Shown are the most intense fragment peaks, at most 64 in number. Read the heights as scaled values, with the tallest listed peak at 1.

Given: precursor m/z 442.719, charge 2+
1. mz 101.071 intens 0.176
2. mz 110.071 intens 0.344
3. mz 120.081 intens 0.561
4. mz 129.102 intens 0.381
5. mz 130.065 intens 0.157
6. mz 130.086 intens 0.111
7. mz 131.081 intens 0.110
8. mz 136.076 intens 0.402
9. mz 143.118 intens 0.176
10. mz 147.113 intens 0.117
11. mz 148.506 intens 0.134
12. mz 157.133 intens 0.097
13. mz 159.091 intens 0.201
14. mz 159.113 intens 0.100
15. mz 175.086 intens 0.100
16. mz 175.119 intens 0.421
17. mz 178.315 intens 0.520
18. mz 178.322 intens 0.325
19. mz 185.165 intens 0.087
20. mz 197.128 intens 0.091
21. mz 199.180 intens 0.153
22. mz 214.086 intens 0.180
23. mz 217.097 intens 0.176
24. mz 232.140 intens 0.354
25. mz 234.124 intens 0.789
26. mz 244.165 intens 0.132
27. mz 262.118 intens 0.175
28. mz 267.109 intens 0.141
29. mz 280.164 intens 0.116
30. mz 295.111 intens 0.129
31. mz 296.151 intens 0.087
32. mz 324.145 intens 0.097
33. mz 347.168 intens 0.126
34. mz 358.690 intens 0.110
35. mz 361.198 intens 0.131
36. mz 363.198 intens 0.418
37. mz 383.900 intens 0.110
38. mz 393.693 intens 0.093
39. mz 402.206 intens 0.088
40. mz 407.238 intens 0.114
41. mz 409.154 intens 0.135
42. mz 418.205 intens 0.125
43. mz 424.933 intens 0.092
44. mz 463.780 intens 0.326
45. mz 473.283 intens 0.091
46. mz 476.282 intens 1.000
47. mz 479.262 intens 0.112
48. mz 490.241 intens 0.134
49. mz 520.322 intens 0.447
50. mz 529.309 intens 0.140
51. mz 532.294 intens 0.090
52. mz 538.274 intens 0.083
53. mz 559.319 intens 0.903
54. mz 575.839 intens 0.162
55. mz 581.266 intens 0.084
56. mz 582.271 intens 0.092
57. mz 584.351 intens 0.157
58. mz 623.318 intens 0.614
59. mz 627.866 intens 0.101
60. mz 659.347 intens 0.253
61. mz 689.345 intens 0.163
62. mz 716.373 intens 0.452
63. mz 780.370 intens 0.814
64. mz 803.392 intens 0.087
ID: NFM[Oxidation]VTTR
Confidence in the match: likely
Observed mass: 883.423 Da
Annotation:
1. mz 101.071 intens 0.176 "unassigned"
2. mz 110.071 intens 0.344 "unassigned"
3. mz 120.081 intens 0.561 "F immonium"
4. mz 129.102 intens 0.381 "unassigned"
5. mz 130.065 intens 0.157 "unassigned"
6. mz 130.086 intens 0.111 "unassigned"
7. mz 131.081 intens 0.110 "unassigned"
8. mz 136.076 intens 0.402 "unassigned"
9. mz 143.118 intens 0.176 "unassigned"
10. mz 147.113 intens 0.117 "unassigned"
11. mz 148.506 intens 0.134 "unassigned"
12. mz 157.133 intens 0.097 "unassigned"
13. mz 159.091 intens 0.201 "unassigned"
14. mz 159.113 intens 0.100 "unassigned"
15. mz 175.086 intens 0.100 "unassigned"
16. mz 175.119 intens 0.421 "y1"
17. mz 178.315 intens 0.520 "unassigned"
18. mz 178.322 intens 0.325 "unassigned"
19. mz 185.165 intens 0.087 "unassigned"
20. mz 197.128 intens 0.091 "unassigned"
21. mz 199.180 intens 0.153 "unassigned"
22. mz 214.086 intens 0.180 "unassigned"
23. mz 217.097 intens 0.176 "unassigned"
24. mz 232.140 intens 0.354 "unassigned"
25. mz 234.124 intens 0.789 "a2"
26. mz 244.165 intens 0.132 "unassigned"
27. mz 262.118 intens 0.175 "b2"
28. mz 267.109 intens 0.141 "unassigned"
29. mz 280.164 intens 0.116 "unassigned"
30. mz 295.111 intens 0.129 "unassigned"
31. mz 296.151 intens 0.087 "unassigned"
32. mz 324.145 intens 0.097 "unassigned"
33. mz 347.168 intens 0.126 "unassigned"
34. mz 358.690 intens 0.110 "unassigned"
35. mz 361.198 intens 0.131 "unassigned"
36. mz 363.198 intens 0.418 "unassigned"
37. mz 383.900 intens 0.110 "unassigned"
38. mz 393.693 intens 0.093 "unassigned"
39. mz 402.206 intens 0.088 "unassigned"
40. mz 407.238 intens 0.114 "unassigned"
41. mz 409.154 intens 0.135 "b3"
42. mz 418.205 intens 0.125 "unassigned"
43. mz 424.933 intens 0.092 "unassigned"
44. mz 463.780 intens 0.326 "unassigned"
45. mz 473.283 intens 0.091 "unassigned"
46. mz 476.282 intens 1.000 "y4"
47. mz 479.262 intens 0.112 "unassigned"
48. mz 490.241 intens 0.134 "unassigned"
49. mz 520.322 intens 0.447 "unassigned"
50. mz 529.309 intens 0.140 "unassigned"
51. mz 532.294 intens 0.090 "unassigned"
52. mz 538.274 intens 0.083 "unassigned"
53. mz 559.319 intens 0.903 "y5-CH4SO"
54. mz 575.839 intens 0.162 "unassigned"
55. mz 581.266 intens 0.084 "unassigned"
56. mz 582.271 intens 0.092 "unassigned"
57. mz 584.351 intens 0.157 "unassigned"
58. mz 623.318 intens 0.614 "y5"
59. mz 627.866 intens 0.101 "unassigned"
60. mz 659.347 intens 0.253 "unassigned"
61. mz 689.345 intens 0.163 "unassigned"
62. mz 716.373 intens 0.452 "unassigned"
63. mz 780.370 intens 0.814 "unassigned"
64. mz 803.392 intens 0.087 "unassigned"

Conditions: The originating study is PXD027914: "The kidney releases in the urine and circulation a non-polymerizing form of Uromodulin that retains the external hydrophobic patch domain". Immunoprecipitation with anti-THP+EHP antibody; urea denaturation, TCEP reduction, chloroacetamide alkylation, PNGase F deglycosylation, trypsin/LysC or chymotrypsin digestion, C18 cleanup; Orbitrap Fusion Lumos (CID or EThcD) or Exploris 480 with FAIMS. Recorded for this sample: organism: Homo sapiens; method: Orbitrap Fusion Lumos, trypsin digest, EThcD. The peptides come from proteins digested with trypsin. The method of fragmentation was HCD.